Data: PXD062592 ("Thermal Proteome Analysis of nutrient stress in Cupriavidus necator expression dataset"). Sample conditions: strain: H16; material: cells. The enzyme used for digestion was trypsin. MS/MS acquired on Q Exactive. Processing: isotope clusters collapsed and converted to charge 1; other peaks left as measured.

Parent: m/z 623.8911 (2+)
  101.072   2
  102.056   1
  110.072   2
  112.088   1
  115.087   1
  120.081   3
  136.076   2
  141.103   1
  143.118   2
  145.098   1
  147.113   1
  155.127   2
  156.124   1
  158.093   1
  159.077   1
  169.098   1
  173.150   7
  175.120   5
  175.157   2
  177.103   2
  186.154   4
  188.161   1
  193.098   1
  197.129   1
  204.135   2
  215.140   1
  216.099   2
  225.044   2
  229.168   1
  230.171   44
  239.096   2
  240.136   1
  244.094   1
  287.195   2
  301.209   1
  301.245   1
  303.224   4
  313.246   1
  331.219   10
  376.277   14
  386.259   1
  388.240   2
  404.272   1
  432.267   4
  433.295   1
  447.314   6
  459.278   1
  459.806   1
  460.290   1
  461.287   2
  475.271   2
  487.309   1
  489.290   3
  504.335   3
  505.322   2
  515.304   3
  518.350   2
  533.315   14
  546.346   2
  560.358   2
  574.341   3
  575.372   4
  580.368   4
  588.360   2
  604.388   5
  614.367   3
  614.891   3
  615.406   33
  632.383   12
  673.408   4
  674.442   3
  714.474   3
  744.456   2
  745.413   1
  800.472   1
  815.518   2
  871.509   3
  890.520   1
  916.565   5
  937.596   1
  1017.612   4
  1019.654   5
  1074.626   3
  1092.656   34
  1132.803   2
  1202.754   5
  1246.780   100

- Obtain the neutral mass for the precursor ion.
  Mass (neutral) 1245.768 Da, computed as (m/z − 1.00728) × 2.

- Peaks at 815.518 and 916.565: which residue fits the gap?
  Observed difference: 101.047. Matching residue: threonine (T). Residue mass: 101.048.

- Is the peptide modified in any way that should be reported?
  Yes, namely a TMT 6/10/11-plex tag on the N-terminus and a TMT 6/10/11-plex tag on K8.

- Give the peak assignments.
  376.277: y(1) +K[+229.1629], 447.314: y(2) +A, 518.350: y(3) +A, 615.406: y(4) +P, 714.474: y(5) +V, 815.518: y(6) +T, 916.565: y(7) +T, 331.219: b(1) +[+229.1629]-T, 432.267: b(2) +T, 533.315: b(3) +T, 632.383: b(4) +V, 800.472: b(6) +PA, 871.509: b(7) +A, 515.304: b(3)-H2O, 614.367: b(4)-H2O, 303.224: a(1), 404.272: a(2), 505.322: a(3), 604.388: a(4), 614.891: precursor-H2O²⁺, 1246.780: precursor, 240.136: internal-PAA, 230.171: cleaved tag

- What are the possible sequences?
  [+229.1629]-TTTVPAAK[+229.1629]
Confidence: 0.99
Also possible: n/a

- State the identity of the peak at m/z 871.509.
  mz=871.509; ion=b(7); description=the first 7 residues (TTTVPAA), charge 1+

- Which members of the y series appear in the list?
  y1, y2, y3, y4, y5, y6 and y7.

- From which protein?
  2,4-dihydroxyhept-2-ene-1,7-dioic acid aldolase (hpaI1, Q0KE08), residues 15 to 22; number of other genes with the same peptide: 1.